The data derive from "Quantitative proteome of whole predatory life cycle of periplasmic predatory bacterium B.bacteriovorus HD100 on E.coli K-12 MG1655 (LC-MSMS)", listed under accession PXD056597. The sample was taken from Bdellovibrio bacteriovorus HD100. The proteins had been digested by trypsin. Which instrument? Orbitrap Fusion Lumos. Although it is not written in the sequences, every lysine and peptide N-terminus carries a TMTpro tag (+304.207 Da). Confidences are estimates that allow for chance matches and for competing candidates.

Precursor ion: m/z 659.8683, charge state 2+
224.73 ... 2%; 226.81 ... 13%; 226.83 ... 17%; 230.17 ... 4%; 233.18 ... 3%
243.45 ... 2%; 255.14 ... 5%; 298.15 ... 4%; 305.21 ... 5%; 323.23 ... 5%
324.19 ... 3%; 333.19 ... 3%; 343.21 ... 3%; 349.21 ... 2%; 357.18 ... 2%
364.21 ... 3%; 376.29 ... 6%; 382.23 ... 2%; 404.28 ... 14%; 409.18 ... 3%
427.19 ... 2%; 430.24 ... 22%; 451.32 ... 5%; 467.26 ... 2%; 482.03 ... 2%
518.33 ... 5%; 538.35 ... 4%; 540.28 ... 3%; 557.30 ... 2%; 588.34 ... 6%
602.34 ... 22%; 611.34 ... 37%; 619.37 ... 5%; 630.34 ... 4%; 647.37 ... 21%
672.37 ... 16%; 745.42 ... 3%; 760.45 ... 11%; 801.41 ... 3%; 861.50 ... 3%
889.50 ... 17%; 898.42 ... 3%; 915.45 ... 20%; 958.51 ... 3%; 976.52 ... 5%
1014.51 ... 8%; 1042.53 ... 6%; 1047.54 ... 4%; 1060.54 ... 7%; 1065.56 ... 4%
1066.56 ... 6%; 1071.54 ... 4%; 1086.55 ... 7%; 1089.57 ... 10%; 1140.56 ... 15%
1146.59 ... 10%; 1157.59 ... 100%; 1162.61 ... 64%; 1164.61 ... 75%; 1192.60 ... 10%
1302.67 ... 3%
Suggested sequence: VNELESARP, 99%
Mods: only the fixed ones
Elemental formula: C50[13C]7H96N14[15N]2O19
Precursor error: +0.6 ppm
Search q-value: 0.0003
Species: Bdellovibrio bacteriovorus
Neutral mass: 1317.722 Da
Peaks accounted for: 255.14 -> y2-NH3 | 305.21 -> tag ion | 343.21 -> y3 | 357.18 -> int NEL | 376.29 -> a1 | 404.28 -> b1 | 430.24 -> y4 | 518.33 -> b2 | 602.34 -> b8(2+) | 619.37 -> a3 | 630.34 -> b3-NH3 | 647.37 -> b3 | 672.37 -> y6 | 760.45 -> b4 | 801.41 -> y7 | 861.50 -> a5 | 889.50 -> b5 | 898.42 -> y8-NH3 | 915.45 -> y8 | 958.51 -> b6-H2O | 976.52 -> b6